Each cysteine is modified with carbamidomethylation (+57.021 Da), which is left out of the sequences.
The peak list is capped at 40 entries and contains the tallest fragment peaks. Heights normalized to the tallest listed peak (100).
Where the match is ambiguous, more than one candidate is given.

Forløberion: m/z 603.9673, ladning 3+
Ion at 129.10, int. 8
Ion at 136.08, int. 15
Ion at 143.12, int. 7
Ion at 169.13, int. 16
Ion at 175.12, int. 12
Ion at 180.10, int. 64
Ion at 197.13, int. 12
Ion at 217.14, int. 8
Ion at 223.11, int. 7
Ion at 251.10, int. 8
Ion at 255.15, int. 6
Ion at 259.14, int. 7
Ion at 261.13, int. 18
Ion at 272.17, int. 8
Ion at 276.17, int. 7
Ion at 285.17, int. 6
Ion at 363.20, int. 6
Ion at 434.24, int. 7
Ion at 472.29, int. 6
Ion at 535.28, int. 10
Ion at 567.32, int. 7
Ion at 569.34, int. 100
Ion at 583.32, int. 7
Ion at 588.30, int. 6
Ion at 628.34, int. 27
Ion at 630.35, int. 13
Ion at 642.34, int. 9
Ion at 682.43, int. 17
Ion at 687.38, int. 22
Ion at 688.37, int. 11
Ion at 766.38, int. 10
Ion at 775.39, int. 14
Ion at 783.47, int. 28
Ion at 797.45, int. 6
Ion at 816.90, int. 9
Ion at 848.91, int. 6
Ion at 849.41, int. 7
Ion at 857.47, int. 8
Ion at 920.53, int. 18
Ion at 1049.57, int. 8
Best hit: unidentified
Measured neutral mass: 1808.880 Da

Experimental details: Organisms in this study: Anaerostipes caccae and Pseudoramibacter alactolyticus. Proteomics of the chain-elongating bacteria Pseudoramibacter alactolyticus and Anaerostipes caccae grown on lactate with added acetate. For P. alactolyticus, the effect of leaving out acetate on the soluble proteome was also tested by comparing cultures grown on lactate with and without acetate. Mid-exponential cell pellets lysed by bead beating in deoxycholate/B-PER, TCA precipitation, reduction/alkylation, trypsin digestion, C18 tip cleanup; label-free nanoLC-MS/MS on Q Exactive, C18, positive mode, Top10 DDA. The sample: material: cells; time: mid-exponential phase. The peptides come from proteins digested with trypsin. Measured on Q Exactive (HCD).